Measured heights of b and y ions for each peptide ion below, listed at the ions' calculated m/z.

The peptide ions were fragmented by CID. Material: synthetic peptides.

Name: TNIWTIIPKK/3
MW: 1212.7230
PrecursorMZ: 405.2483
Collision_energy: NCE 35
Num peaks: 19
186.634 60 y3++
216.098 350 b2
243.176 70 y4++
275.208 10 y2
299.718 100 y5++
329.182 80 b3
350.242 300 y6++
372.261 539 y3
443.281 440 y7++
485.345 230 y4
499.823 999 y8++
515.261 20 b4
534.316 10 b9++
556.845 160 y9++
598.429 160 y5
616.309 50 b5
699.476 100 y6
729.393 90 b6
885.556 10 y7

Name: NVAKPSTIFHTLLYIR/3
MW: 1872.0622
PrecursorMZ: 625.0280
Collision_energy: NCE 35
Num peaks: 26
214.119 60 b2
285.156 80 b3
451.266 70 y3
458.274 100 y7++
510.303 50 b5
531.808 60 y8++
548.301 160 b10++
564.350 110 y4
597.336 20 b6
598.825 130 b11++
638.874 10 y10++
655.367 30 b12++
677.434 170 y5
682.390 10 y11++
698.383 30 b7
711.909 60 b13++
730.917 999 y12++
778.482 300 y6
793.440 70 b14++
794.964 240 y13++
811.467 90 b8
830.483 709 y14++
849.983 20 b15++
915.541 100 y7
958.536 130 b9
1062.609 50 y8

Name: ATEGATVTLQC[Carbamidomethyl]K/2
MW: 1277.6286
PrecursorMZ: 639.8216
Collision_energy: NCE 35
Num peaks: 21
302.135 20 b3
307.143 160 y2
359.156 20 b4
430.193 120 b5
435.202 250 y3
460.747 10 y8++
531.241 90 b6
548.286 280 y4
553.779 220 y10++
604.303 50 y11++
630.309 999 b7
649.334 799 y5
731.357 70 b8
748.402 370 y6
844.441 80 b9
849.450 549 y7
920.487 140 y8
972.500 80 b10
977.508 290 y9
1106.551 80 y10
1132.530 60 b11